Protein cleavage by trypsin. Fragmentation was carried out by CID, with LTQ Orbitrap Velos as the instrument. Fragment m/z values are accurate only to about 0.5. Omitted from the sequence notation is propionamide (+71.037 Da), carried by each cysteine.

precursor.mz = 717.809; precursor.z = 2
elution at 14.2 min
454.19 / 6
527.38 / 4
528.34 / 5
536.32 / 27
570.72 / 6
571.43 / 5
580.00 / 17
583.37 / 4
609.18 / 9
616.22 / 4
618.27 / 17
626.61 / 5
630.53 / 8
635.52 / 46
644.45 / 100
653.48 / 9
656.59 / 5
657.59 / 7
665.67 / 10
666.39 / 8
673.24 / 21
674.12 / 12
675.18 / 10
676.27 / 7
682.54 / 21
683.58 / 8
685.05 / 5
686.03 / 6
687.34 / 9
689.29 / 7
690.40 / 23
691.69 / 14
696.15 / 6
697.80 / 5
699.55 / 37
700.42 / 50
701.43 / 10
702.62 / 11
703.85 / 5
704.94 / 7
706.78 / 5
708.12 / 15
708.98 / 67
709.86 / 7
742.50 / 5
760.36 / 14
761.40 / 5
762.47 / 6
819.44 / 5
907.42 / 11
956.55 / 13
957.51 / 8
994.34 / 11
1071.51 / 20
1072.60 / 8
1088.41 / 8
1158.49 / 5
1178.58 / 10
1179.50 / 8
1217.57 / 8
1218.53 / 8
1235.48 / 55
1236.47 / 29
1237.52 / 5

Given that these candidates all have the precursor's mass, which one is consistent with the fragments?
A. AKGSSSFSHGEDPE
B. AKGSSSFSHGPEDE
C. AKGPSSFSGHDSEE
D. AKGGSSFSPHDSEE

C = AKGPSSFSGHDSEE.

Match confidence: near certain, 99%
What each peak is: 616.22 -> y5 | 673.24 -> y6 | 760.36 -> y7 | 907.42 -> y8 | 454.19 -> y8^2+ | 994.34 -> y9 | 1178.58 -> y11 | 1235.48 -> y12 | 618.27 -> y12^2+ | 682.54 -> y13^2+ | 528.34 -> b6 | 762.47 -> b8 | 819.44 -> b9 | 956.55 -> b10 | 1071.51 -> b11 | 536.32 -> b11^2+ | 1158.49 -> b12 | 580.00 -> b12^2+ | 644.45 -> b13^2+ | 1217.57 -> y12-H2O | 708.98 -> p-H2O^2+ | 761.40 -> y7 13C | 957.51 -> b10 13C | 1072.60 -> b11 13C | 1179.50 -> y11 13C | 1236.47 -> y12 13C